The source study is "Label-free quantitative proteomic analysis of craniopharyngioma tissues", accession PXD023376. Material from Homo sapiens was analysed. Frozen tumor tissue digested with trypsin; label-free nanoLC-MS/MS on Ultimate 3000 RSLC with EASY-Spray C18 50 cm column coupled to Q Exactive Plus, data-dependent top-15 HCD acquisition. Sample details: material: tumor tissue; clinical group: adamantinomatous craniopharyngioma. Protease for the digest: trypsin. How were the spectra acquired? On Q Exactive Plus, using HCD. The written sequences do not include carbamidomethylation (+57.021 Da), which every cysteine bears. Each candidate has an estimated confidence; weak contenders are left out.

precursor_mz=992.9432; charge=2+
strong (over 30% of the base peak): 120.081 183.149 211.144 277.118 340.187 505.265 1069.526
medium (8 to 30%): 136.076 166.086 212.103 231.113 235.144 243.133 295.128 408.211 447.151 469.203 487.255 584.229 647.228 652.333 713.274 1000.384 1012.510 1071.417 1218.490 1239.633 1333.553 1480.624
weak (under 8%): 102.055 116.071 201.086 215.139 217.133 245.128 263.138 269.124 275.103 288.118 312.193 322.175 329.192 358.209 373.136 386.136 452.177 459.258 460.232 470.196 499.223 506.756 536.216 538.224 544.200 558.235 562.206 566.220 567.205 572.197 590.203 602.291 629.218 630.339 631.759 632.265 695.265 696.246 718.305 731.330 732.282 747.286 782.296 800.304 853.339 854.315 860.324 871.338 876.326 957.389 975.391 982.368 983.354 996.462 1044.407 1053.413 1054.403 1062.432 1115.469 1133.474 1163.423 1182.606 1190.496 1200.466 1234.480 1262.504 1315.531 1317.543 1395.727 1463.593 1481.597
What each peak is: 166.086 [y1 +F] | 295.128 [y2 +E] | 408.211 [y3 +L] | 505.265 [y4 +P] | 652.333 [y5 +F] | 263.138 [b2 +VY] | 602.291 [b6] | 731.330 [b7 +E] | 975.391 [b9 +DE] | 1062.432 [b10 +S] | 1133.474 [b11 +A] | 1262.504 [b12 +E] | 1333.553 [b13 +A] | 1480.624 [b14 +F] | 277.118 [y2-H2O] | 487.255 [y4-H2O] | 245.128 [b2-H2O] | 957.389 [b9-H2O] | 1115.469 [b11-H2O] | 1315.531 [b13-H2O] | 1463.593 [b14-NH3] | 235.144 [a2] | 269.124 [internal PNG] | 288.118 [internal ESA] | 322.175 [internal PLE-H2O] | 340.187 [internal PLE] | 358.209 [internal FPL] | 373.136 [internal GAED] | 469.203 [internal PNGAE] | 584.229 [internal PNGAED] | 102.055 [E immonium] | 120.081 [F immonium] | 136.076 [Y immonium]
Peptide call: VYPNGAEDESAEAFPLEF
Certainty: 99%
PTMs: none; Formula: C90H125N19O32; Theoretical neutral mass: 1983.8738 Da; Intensity explained: 50%; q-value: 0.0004; Protein: Pro-opiomelanocortin (POMC, P01189); Position in protein: 159-176; Organism: Homo sapiens; Precursor neutral mass: 1983.872 Da; Specificity: one end was not made by the enzyme; Residues whose order the peaks leave open: V1-Y2, P3-A6, D8-E9